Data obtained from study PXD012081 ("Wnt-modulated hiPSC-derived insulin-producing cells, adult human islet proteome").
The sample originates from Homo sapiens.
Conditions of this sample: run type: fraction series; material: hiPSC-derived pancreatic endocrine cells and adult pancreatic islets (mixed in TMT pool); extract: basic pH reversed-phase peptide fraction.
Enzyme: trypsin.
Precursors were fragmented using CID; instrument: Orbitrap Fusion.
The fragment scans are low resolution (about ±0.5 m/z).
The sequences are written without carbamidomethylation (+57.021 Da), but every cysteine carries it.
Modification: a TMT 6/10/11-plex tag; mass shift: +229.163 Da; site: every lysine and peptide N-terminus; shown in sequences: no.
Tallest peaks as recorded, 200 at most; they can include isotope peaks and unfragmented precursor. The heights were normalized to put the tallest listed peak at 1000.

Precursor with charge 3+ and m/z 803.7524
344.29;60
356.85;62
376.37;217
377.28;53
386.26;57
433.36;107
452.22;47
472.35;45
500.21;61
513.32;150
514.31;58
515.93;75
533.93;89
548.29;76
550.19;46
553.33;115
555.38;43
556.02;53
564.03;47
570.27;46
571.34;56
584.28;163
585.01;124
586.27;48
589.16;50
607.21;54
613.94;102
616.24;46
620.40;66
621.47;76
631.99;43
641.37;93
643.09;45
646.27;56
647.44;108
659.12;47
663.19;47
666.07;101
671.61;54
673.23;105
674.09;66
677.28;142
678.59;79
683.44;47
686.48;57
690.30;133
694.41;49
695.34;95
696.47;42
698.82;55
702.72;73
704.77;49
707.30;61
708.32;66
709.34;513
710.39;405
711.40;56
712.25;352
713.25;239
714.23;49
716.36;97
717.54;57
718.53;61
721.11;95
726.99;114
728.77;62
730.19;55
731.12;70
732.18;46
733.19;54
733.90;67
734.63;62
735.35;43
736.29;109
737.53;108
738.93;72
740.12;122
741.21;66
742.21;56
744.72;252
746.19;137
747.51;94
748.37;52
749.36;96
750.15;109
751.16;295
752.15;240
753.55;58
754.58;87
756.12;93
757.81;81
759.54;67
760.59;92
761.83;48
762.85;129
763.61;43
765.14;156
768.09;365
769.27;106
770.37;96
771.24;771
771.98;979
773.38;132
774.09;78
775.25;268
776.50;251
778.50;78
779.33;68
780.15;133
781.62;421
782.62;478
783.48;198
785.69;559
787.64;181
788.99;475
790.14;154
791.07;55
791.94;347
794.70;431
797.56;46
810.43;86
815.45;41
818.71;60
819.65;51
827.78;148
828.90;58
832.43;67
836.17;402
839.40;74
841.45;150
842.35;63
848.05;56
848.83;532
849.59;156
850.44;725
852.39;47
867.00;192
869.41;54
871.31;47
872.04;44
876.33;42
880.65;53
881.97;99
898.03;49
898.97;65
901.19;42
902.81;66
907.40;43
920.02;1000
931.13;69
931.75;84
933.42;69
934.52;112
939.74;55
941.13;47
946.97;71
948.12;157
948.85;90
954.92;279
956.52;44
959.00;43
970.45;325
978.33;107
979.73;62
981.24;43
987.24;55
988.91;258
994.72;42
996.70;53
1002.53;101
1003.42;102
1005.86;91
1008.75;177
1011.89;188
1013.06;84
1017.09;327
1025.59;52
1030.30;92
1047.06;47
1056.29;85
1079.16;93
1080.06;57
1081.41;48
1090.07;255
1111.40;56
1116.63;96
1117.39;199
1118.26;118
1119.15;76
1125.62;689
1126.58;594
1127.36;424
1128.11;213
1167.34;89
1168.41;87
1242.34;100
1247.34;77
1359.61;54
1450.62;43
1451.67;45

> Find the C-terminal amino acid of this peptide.
Residue: lysine (K).

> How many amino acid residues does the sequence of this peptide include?
Peptide length = 17 residues.

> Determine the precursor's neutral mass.
By the relation M = (m/z − 1.00728) × 3, M is 2408.235 Da.

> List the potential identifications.
RGQTCVVHYTGMLEDGK (secure)

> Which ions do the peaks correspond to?
376.37 → y1
377.28 → y1 13C
386.26 → b1
433.36 → y2
548.29 → y3
553.33 → b3-H2O
571.34 → b3
584.28 → b8(2+)
666.07 → b9(2+)
677.28 → y4
690.30 → y10(2+)
716.36 → b10(2+)
740.12 → y11(2+)
773.38 → y5-NH3
810.43 → b12(2+)
832.43 → b5
867.00 → b13(2+)
920.02 → y14(2+)
931.75 → b14(2+)
978.33 → y7
988.91 → b15(2+)